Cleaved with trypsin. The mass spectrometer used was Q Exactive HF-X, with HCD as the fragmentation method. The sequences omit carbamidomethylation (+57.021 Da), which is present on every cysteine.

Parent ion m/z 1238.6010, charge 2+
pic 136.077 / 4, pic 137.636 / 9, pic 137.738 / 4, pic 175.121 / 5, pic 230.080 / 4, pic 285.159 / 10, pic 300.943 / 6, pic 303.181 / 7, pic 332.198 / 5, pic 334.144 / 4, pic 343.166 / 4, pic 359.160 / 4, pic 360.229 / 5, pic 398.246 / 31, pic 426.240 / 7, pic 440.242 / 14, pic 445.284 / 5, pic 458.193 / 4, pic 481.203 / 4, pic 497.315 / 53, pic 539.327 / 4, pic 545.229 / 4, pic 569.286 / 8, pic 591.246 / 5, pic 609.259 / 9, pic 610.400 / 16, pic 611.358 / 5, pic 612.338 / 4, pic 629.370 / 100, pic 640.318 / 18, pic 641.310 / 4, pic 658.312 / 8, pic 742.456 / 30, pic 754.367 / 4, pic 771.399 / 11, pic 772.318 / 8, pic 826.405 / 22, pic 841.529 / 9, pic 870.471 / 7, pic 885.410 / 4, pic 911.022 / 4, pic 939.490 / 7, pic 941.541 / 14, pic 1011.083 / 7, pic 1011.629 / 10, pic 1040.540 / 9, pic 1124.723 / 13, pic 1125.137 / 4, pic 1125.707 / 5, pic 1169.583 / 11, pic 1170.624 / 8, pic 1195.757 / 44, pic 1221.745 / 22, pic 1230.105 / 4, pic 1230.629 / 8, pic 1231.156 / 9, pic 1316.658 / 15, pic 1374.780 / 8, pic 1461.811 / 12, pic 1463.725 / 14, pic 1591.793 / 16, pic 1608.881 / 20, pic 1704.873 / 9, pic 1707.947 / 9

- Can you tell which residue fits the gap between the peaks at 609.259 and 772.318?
  Between the peaks lies a gap of 163.059, matching tyrosine (Y), for which the residue mass is 163.063.

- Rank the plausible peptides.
  * YSTEQYIQFFETIWAEHQR [firm]

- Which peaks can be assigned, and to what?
  y(6) (826.405), y(5) (640.318), y(12) (1591.793), y(10) (1316.658), y(11) (1463.725), y(3) (440.242), y(9) (1169.583), y(8) (1040.540), b(5) (609.259), y(13) (1704.873), b(6) (772.318), y(4) (569.286), y(7) (939.490), y(2) (303.181), y(1) (175.121), b(5)-H2O (591.246), int. TEQ (359.160), imm. Y (136.077), b(7) (885.410), b(3)-H2O (334.144), b(4) (481.203)

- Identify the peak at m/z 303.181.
  The signal at m/z 303.181 is annotated y(2): the last 2 residues (QR), charge 1+.

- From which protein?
  Hydroxymethylglutaryl-CoA synthase (CKN69_05820, A0A2R8A2H4, Carnobacterium divergens), residues 200 to 218.